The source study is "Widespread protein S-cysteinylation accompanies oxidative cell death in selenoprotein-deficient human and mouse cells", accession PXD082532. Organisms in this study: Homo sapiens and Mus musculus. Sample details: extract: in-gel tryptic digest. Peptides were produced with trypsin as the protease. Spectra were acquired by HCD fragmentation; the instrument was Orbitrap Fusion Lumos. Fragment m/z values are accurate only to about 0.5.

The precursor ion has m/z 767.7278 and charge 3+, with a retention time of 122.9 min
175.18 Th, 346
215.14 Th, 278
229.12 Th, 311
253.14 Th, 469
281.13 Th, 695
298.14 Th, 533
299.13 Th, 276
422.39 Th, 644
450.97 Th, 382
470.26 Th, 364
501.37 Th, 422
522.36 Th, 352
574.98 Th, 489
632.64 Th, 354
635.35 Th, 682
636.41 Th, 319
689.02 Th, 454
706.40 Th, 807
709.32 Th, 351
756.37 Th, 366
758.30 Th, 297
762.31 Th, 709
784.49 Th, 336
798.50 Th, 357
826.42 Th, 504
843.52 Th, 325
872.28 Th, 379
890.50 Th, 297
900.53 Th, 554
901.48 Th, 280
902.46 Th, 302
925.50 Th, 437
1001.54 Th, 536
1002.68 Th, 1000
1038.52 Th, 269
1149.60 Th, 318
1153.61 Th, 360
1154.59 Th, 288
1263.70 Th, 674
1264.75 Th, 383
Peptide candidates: no peptide assigned
Neutral mass: 2300.162 Da